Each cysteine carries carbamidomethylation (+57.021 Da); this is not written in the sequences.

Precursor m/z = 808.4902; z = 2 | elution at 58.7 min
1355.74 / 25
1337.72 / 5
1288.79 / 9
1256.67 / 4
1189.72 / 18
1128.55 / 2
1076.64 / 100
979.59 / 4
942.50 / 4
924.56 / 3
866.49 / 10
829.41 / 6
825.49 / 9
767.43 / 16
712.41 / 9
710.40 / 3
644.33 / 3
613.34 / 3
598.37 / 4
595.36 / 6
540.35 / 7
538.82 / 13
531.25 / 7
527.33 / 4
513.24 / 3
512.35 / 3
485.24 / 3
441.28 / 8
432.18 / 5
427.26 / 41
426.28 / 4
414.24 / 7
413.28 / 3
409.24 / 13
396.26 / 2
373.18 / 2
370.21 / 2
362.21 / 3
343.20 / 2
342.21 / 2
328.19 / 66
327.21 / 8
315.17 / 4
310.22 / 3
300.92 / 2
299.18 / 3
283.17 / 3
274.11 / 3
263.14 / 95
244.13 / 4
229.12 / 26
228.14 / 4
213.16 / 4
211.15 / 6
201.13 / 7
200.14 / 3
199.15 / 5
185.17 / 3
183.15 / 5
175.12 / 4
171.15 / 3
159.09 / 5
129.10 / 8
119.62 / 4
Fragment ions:
175.12 → y(1)
409.24 → y(3)
710.40 → y(6)
767.43 → y(7)
866.49 → y(8)
979.59 → y(9)
1076.64 → y(10)
538.82 → y(10)(2+)
1189.72 → y(11)
595.36 → y(11)(2+)
1288.79 → y(12)
229.12 → b(2)
328.19 → b(3)
427.26 → b(4)
540.35 → b(5)
201.13 → a(2)
512.35 → a(5)
171.15 → int. VV-28
183.15 → int. LP-28
185.17 → int. LV-28
199.15 → int. VV
211.15 → int. LP
213.16 → int. LV
244.13 → int. VGS
310.22 → int. VLP
Ranked matches:
  N[+0.9840]LVVLPIVGSTIPHR (almost certain)
Chemical formula: C74H126N20O20 | Monoisotopic mass: 1614.9457 Da | Mass error: +12.4 ppm | Explained intensity: 58% | Bonds covered: 10 of 14 | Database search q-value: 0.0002 | Protein match: Small ribosomal subunit protein uS5 (rpsE, A0A1D2L5F4) | Residues: 71-85 | Species: Brochothrix thermosphacta | Precursor neutral mass: 1614.966 Da

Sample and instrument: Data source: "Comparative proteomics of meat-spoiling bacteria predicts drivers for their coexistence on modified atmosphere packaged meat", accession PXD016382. The digestion used trypsin. Instrument: Q Exactive HF-X; fragmentation: HCD.